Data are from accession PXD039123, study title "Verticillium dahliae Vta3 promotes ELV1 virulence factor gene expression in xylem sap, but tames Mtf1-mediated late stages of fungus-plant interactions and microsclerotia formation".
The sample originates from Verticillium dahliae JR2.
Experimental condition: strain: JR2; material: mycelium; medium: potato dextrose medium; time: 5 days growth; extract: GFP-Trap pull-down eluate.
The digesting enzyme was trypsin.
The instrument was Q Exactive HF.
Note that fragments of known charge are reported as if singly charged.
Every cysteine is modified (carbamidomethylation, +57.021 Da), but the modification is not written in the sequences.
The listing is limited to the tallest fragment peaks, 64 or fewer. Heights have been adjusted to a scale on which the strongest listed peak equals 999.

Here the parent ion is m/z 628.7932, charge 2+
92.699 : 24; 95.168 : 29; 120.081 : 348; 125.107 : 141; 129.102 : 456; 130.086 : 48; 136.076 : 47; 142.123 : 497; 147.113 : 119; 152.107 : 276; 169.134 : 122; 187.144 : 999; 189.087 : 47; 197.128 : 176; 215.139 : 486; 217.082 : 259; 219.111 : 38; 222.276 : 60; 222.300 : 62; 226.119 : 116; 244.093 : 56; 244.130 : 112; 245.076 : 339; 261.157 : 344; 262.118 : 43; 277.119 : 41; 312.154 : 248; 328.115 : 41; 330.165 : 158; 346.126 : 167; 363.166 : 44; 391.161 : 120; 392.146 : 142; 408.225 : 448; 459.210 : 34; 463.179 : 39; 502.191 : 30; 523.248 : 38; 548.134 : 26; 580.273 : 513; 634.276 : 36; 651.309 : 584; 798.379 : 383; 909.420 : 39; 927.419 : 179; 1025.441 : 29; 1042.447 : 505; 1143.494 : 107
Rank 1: LTDEFAGDFNK
Reliability: 99%
Alternative assignments: none close
Molecular formula: C56H81N13O20; Precursor error: -0.2 ppm; Explained intensity: 84%; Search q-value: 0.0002
Assigned peaks: 147.113 -> y1+ | 261.157 -> y2+ | 408.225 -> y3+ | 523.248 -> y4+ | 580.273 -> y5+ | 651.309 -> y6+ | 798.379 -> y7+ | 927.419 -> y8+ | 1042.447 -> y9+ | 1143.494 -> y10+ | 215.139 -> b2+ | 330.165 -> b3+ | 459.210 -> b4+ | 129.102 -> y1-H2O+ | 130.086 -> y1-NH3+ | 244.130 -> y2-NH3+ | 634.276 -> y6-NH3+ | 909.420 -> y8-H2O+ | 197.128 -> b2-H2O+ | 312.154 -> b3-H2O+ | 187.144 -> a2+ | 189.087 -> int. TD-CO | 217.082 -> int. TD | 219.111 -> int. FA | 244.093 -> int. AGD | 245.076 -> int. DE | 262.118 -> int. FN | 277.119 -> int. EF | 328.115 -> int. TDE-H2O | 346.126 -> int. TDE | 391.161 -> int. FAGD | 392.146 -> int. DEF | 463.179 -> int. DEFA | 120.081 -> imm F